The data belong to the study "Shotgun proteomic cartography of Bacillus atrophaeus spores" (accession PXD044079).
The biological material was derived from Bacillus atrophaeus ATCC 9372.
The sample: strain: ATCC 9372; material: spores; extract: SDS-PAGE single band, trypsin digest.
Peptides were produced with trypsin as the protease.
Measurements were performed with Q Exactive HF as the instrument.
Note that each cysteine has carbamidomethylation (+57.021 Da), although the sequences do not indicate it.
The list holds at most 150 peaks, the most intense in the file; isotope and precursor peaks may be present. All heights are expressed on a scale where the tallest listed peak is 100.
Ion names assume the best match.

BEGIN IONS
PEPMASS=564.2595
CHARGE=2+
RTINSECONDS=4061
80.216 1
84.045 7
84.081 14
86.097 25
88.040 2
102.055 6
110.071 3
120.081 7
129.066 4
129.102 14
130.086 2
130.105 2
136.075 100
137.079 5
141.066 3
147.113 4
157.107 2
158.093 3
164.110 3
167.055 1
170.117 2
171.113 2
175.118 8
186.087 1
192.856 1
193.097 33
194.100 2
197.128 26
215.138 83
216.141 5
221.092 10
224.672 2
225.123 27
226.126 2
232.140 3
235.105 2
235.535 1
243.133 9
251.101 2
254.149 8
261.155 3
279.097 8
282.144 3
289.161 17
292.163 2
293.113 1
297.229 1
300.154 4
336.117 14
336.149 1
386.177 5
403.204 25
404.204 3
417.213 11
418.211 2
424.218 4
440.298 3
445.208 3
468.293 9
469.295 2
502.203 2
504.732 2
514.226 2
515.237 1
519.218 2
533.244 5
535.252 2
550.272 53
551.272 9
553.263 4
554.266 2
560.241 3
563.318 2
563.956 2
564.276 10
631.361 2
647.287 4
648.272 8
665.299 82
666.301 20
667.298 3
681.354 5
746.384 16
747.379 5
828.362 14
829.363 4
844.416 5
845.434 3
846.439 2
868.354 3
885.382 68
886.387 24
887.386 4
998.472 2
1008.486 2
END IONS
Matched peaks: [(84.045, "imm. E-H2O"), (86.097, "imm. L/I"), (88.040, "imm. D"), (102.055, "a1"), (120.081, "imm. F"), (136.075, "imm. Y"), (137.079, "imm. Y isotope"), (157.107, "y1-H2O"), (158.093, "y1-NH3"), (171.113, "internal LG"), (175.118, "y1"), (193.097, "internal GY-CO"), (194.100, "internal GY-CO isotope"), (215.138, "a2"), (216.141, "a2 isotope"), (221.092, "internal GY"), (225.123, "b2-H2O"), (226.126, "b2-H2O isotope"), (232.140, "y2"), (243.133, "b2"), (251.101, "internal YD-CO"), (279.097, "internal YD"), (282.144, "b3-H2O"), (289.161, "y3"), (300.154, "b3"), (336.117, "internal GYD"), (386.177, "y4-NH3"), (403.204, "y4"), (404.204, "y4 isotope"), (445.208, "b4-H2O"), (533.244, "y5-NH3"), (550.272, "y5"), (551.272, "y5 isotope"), (647.287, "y6-H2O"), (648.272, "y6-NH3"), (665.299, "y6"), (666.301, "y6 isotope"), (828.362, "y7"), (829.363, "y7 isotope"), (868.354, "y8-NH3"), (885.382, "y8"), (886.387, "y8 isotope"), (887.386, "y8 2nd isotope"), (998.472, "y9")]
Leading candidate: ELGYDFNGGR
Posterior probability: 0.99
Precursor error: +0.1 ppm; Explained intensity: 78%; Organism: Bacillus atrophaeus